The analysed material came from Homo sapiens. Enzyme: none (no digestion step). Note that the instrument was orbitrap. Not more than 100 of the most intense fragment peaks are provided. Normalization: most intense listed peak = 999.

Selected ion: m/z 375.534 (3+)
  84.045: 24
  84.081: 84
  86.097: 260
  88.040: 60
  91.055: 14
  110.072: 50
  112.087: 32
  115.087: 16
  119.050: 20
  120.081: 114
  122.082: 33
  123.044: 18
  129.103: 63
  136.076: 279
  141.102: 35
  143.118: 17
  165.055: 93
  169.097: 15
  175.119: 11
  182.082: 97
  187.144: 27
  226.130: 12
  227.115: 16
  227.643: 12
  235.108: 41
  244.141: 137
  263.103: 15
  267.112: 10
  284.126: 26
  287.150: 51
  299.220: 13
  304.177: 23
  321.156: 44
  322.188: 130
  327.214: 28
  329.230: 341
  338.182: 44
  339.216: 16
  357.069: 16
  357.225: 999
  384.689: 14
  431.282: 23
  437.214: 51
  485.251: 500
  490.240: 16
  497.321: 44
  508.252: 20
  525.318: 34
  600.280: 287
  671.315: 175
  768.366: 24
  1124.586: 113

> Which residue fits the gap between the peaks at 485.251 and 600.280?
Subtraction gives 115.029, which matches the residue mass of aspartate (D) (115.027).

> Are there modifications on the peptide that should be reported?
No modifications to list.

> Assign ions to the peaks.
182.082  y1 +Y
338.182  y2 +R
485.251  y3 +F
600.280  y4 +D
671.315  y5 +A
768.366  y6 +P
384.689  y6++
244.141  b2 +RS
357.225  b3 +L
227.643  b4++ +P
525.318  b5 +A
321.156  y2-NH3
226.130  b2-H2O
227.115  b2-NH3
339.216  b3-H2O
329.230  a3
497.321  a5
1124.586  prec
141.102  PA-CO internal
169.097  PA internal
235.108  DF-CO internal
263.103  DF internal
284.126  PAD internal
304.177  FR internal
490.240  ADFR internal
86.097  immonium L/I
88.040  immonium D
112.087  immonium R-NH3
120.081  immonium F
136.076  immonium Y

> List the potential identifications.
RSLPADFRY
Estimated probability: 0.99
Other possibilities: none

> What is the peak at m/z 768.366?
Identity of m/z 768.366: y6 - the last 6 residues (PADFRY), charge 1+.

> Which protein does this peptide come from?
Endoribonuclease Dicer (DICER1, Q9UPY3), residues 1083 to 1091.

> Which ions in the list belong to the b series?
b2, b3, b4 and b5.

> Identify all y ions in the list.
y1, y2, y3, y4, y5 and y6.